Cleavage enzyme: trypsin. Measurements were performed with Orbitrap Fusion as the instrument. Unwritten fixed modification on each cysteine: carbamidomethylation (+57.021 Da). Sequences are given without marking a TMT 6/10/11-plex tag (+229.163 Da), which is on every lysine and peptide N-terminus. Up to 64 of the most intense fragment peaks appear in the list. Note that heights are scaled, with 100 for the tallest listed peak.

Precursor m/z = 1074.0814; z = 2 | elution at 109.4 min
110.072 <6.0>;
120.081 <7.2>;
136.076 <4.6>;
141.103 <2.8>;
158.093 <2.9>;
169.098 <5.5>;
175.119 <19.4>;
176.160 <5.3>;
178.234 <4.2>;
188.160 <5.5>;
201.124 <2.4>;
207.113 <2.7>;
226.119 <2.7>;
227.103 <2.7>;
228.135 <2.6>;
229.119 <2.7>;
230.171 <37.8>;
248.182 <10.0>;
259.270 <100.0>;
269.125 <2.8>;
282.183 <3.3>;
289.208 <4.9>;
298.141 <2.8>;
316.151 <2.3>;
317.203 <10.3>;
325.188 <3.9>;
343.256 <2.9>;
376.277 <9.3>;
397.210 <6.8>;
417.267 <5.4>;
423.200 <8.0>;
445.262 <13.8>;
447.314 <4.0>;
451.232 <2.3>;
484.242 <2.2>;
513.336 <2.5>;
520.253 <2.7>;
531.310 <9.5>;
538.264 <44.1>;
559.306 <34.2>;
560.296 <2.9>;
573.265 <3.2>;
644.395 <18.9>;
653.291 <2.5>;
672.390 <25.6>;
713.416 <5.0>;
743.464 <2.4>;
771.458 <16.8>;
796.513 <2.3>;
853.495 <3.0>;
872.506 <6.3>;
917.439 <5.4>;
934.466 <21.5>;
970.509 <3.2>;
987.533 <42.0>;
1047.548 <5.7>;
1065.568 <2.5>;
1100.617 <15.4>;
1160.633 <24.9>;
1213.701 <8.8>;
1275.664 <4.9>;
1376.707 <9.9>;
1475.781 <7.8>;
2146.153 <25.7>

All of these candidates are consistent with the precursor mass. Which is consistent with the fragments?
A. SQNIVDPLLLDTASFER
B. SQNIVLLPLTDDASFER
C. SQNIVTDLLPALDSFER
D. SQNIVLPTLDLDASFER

Pick C, SQNIVTDLLPALDSFER.

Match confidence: secure
Labelled peaks:
120.081: imm. F
141.103: int. PA-CO
158.093: y1-NH3
169.098: int. PA
175.119: y1
201.124: int. VT
228.135: int. NI
229.119: int. DL
230.171: whole tag
282.183: int. LPA
289.208: a1
298.141: int. VTD-H2O
316.151: int. VTD
317.203: b1
397.210: int. PALD
417.267: a2
445.262: b2
451.232: y3
484.242: int. PALDS
520.253: y4-H2O
531.310: a3
538.264: y4
559.306: b3
644.395: a4
653.291: y5
672.390: b4
743.464: a5
771.458: b5
872.506: b6
917.439: y8-NH3
934.466: y8
970.509: b7-NH3
987.533: b7
1047.548: y9
1065.568: prec-NH3++
1100.617: b8
1160.633: y10
1213.701: b9
1275.664: y11
1376.707: y12
1475.781: y13